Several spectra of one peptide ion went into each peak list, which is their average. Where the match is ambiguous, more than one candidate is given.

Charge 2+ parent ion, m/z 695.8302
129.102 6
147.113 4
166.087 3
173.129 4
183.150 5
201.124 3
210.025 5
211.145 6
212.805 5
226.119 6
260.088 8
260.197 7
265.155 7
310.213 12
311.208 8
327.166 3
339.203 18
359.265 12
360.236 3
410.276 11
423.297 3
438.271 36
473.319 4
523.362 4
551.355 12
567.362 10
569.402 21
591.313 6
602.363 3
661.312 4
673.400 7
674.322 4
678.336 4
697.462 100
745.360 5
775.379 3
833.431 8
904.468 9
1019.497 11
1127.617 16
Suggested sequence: QGWDAC[Carbamidomethyl]AAVLSGR, probability 0.90
Mods: carbamidomethylation on C6; Calculated monoisotopic mass: 1389.6459 Da; Share of listed intensity explained: 9%; Order not fixed by the main ion series: Q1-W3, A8-R13
Peaks accounted for: y(10) = 1019.497, y(9) = 904.468, y(8) = 833.431, y(7) = 673.400, y(6) = 602.363

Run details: The sample was taken from Escherichia coli. The data were collected using HCD fragmentation.